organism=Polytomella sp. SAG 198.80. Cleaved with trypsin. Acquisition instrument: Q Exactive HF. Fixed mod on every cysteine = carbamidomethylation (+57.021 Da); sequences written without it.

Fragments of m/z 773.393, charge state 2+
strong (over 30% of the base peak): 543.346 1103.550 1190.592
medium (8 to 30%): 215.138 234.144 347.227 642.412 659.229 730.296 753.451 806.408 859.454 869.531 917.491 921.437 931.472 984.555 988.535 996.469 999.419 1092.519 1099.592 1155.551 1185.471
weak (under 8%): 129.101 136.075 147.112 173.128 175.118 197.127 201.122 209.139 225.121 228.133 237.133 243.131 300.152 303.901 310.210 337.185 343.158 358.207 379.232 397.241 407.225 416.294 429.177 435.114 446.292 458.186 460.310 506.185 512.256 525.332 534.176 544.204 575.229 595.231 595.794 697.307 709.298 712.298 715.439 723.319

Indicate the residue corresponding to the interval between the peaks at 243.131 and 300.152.
A difference of 57.021 is observed; it matches glycine (G), residue mass 57.021.

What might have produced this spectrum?
ELGM[Oxidation]DDVQVPVLSK
Probability: 99%
Other contenders: none

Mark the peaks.
y1-H2O = 129.10, y1 = 147.11, a2 = 215.14, b2-H2O = 225.12, y2 = 234.14, b2 = 243.13, b3 = 300.15, internal-PVL = 310.21, internal-DVQ = 343.16, y3 = 347.23, internal-PVLS = 397.24, b4-H2O = 429.18, internal-GM[Oxidation]DD = 435.11, y4 = 446.29, internal-DDVQ = 458.19, y5-H2O = 525.33, y5 = 543.35, b5-H2O = 544.20, y6 = 642.41, b6-H2O = 659.23, y7-NH3 = 753.45, y8 = 869.53, y9 = 984.56, y10 = 1099.59